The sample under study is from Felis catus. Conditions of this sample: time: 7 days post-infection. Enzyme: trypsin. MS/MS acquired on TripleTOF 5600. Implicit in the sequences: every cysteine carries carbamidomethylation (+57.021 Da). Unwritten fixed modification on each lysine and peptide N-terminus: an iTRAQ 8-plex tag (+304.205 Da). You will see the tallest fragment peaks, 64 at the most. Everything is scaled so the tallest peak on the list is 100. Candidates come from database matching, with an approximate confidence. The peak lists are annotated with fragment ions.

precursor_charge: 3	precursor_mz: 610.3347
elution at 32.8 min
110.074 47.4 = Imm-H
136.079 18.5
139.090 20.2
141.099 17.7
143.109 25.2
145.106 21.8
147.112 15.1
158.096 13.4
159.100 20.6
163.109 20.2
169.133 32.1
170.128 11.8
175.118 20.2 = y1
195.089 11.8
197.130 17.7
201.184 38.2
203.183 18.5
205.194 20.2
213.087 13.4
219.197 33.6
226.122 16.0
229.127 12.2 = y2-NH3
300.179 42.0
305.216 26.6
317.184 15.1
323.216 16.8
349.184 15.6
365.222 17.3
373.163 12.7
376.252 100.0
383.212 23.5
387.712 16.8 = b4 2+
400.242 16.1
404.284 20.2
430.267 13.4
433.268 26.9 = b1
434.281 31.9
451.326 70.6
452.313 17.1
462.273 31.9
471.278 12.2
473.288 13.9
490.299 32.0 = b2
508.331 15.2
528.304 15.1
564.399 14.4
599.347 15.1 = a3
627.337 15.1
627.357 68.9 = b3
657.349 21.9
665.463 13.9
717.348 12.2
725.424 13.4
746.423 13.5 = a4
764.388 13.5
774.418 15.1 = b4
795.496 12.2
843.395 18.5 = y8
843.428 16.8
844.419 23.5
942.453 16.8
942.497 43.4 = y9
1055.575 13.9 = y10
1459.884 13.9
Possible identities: {"QGHFIVWEGAPGAR": "high"}
Modified residues: only the fixed ones
Formula: C77[13C]7H125N24[15N]O21
Calculated monoisotopic mass: 1827.9687 Da
Intensity explained: 24%
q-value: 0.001
Protein: Non-specific serine/threonine protein kinase (TMEM132A, A0ABI7ZWD4)
Residues: 6460-6473
Observed mass: 1827.982 Da